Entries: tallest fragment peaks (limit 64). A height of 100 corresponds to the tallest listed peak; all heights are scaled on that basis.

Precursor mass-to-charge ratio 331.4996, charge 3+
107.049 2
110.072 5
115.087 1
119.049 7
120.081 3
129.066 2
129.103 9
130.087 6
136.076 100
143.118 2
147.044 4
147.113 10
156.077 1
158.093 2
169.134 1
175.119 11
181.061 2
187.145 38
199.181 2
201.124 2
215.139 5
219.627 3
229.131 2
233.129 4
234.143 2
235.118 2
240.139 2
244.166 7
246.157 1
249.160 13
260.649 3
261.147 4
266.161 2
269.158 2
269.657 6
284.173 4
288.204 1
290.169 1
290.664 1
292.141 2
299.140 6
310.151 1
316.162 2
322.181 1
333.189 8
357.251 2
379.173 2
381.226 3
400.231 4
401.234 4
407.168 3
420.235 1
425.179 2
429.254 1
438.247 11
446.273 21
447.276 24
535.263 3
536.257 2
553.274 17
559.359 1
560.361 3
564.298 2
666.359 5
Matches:
1. YYIDGPHK, 99%
Modified residues: none; Monoisotopic mass: 991.4763 Da; Protein: Strictosidine synthase conserved region domain-containing protein (A0A8R2APC6); Residues: 254-261; Neutral mass: 991.477 Da; Order not shown by the fragments: none
Marked peaks: 110.072: immonium H; 129.103: y1-H2O; 130.087: y1-NH3; 136.076: immonium Y; 147.113: y1; 219.627: y4²⁺; 235.118: internal-PH; 266.161: y2-H2O; 284.173: y2; 292.141: internal-GPH; 299.140: a2; 381.226: y3; 407.168: internal-DGPH; 420.235: y4-H2O; 438.247: y4; 535.263: y5-H2O; 553.274: y5; 666.359: y6

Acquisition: This one is from Bombyx mori. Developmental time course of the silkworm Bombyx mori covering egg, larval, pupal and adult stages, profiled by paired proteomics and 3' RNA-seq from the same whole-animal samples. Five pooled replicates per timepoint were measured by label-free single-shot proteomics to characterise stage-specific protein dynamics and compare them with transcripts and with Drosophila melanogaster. Conditions of this sample: material: whole animal; time: pupa, day 3 post-pupation; stage: pupa. The sample was digested using trypsin. Data were collected with HCD fragmentation on Orbitrap Exploris 480.